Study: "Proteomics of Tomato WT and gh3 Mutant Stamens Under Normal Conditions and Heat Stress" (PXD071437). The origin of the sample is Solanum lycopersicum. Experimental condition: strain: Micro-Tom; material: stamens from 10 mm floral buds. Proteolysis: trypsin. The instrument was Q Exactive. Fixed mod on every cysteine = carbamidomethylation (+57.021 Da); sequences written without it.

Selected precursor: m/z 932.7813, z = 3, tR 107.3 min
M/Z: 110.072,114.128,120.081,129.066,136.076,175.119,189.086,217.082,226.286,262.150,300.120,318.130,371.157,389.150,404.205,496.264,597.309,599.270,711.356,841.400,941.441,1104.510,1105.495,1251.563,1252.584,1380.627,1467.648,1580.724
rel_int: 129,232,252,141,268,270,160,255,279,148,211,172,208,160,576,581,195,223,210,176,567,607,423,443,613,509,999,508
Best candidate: TDTADLLASLNTLSEFYTENTPHSR, 99%
Modified residues: none | Molecular formula: C120H186N32O45 | Monoisotopic mass: 2795.3250 Da | Mass error: -1.0 ppm | Bond coverage: 14 of 24 | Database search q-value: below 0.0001 | Source protein: Conserved oligomeric Golgi complex subunit 6 (A0A3Q7HT41) | Position in protein: 19-43 | Organism: Solanum lycopersicum | Neutral mass: 2795.322 Da | Stretches of unproven order: T1-D2, A4-N11, T18-E19, P22-H23
Annotated peaks: 1467.648 (y12), 1104.510 (y9), 496.264 (y4), 941.441 (y8), 1380.627 (y11), 1580.724 (y13), 1251.563 (y10), 175.119 (y1), 136.076 (imm. Y), 217.082 (b2), 120.081 (imm. F), 599.270 (b6-H2O), 300.120 (b3-H2O), 711.356 (y6), 371.157 (b4-H2O), 597.309 (y5), 841.400 (y14²⁺), 318.130 (b3), 189.086 (a2), 262.150 (y2), 110.072 (imm. H)